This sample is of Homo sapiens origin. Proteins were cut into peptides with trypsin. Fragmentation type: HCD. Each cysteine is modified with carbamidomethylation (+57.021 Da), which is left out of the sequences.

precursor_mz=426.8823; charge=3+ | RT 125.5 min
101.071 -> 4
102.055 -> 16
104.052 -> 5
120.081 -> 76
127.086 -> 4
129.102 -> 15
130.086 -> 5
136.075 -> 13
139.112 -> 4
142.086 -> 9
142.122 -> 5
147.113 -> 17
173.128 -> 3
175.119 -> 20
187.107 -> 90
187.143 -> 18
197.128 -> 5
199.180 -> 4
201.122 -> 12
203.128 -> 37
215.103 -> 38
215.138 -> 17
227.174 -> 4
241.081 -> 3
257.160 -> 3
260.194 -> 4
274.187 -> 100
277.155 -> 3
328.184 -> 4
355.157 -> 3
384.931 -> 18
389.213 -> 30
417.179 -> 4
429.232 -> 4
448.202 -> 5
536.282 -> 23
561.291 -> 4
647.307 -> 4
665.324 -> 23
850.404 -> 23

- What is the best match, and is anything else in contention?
  DVLTGQEFDVR
Probability correct: 0.99
Lower-ranked matches: none in contention

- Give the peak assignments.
  y1 (175.119) | y2 (274.187) | y3 (389.213) | y4 (536.282) | y5 (665.324) | y7 (850.404) | b2 (215.103) | b3 (328.184) | b4 (429.232) | y2-NH3 (257.160) | a2 (187.107) | internal LT-CO (187.143) | internal LT-H2O (197.128) | internal LT (215.138) | imm. Q (101.071) | imm. E (102.055) | imm. F (120.081)

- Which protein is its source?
  Glycerol-3-phosphate dehydrogenase, mitochondrial (GPD2, P43304), residues 272 to 282.

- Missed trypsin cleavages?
  It has none.